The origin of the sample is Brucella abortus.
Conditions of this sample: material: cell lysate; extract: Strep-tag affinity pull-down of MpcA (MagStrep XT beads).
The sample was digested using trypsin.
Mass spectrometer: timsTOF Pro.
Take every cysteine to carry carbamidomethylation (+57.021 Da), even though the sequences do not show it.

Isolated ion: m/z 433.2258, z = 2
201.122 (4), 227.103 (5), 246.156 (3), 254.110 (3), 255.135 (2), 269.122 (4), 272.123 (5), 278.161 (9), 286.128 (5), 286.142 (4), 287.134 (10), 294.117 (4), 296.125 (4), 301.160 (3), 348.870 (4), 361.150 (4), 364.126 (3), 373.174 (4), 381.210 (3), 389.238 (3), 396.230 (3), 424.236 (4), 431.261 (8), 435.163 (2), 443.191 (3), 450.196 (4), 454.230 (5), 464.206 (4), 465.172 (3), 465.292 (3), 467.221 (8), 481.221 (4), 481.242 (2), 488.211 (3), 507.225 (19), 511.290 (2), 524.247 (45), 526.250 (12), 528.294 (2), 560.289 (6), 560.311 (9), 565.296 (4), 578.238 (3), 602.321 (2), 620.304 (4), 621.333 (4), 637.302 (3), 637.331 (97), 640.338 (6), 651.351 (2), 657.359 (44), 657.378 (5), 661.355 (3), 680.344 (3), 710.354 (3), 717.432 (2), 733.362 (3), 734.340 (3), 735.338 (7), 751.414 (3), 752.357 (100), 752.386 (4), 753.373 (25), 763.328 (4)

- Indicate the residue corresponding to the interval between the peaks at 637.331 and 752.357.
  The spacing comes out at 115.026. That corresponds to aspartate (D), residue mass 115.027.

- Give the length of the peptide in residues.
  Residues: 7.

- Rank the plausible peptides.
  * IDIGYER 98%

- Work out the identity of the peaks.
  a2 (201.122) | y4-NH3++ (254.110) | int. DIG (286.142) | y2-NH3 (287.134) | b4-H2O (381.210) | y3-NH3 (450.196) | y3 (467.221) | y4-NH3 (507.225) | y4 (524.247) | y5-NH3 (620.304) | y5 (637.331) | y6-H2O (734.340) | y6-NH3 (735.338) | y6 (752.357)

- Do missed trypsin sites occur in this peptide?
  No, none.

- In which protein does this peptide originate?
  Heme transporter BhuA (bhuA, Q576D7), residues 244 to 250.

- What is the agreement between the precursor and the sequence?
  The theoretical m/z is 433.2243, which gives an error of +3.4 ppm.

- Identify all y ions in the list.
  y3, y4, y5 and y6.